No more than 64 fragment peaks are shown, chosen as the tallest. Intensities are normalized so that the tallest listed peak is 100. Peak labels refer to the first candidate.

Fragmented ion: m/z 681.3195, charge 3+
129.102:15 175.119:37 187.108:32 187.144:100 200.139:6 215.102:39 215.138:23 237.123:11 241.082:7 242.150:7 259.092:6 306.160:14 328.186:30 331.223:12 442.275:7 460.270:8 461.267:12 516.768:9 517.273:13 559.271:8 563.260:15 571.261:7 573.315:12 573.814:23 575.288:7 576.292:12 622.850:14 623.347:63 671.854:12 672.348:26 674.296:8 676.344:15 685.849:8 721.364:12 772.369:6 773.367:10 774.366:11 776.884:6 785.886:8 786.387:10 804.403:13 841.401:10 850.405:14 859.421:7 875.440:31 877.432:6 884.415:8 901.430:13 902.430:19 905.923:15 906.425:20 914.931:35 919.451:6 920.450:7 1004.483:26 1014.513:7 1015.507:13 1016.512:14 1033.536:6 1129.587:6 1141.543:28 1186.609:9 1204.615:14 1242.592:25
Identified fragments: nothing assigned
Hits: unidentified
Precursor neutral mass: 2040.937 Da

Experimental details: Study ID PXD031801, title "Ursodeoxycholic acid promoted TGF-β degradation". The sample originates from Mus musculus. The digesting enzyme was trypsin. Mass spectrometer: Orbitrap Fusion Lumos. Fragmentation method: HCD.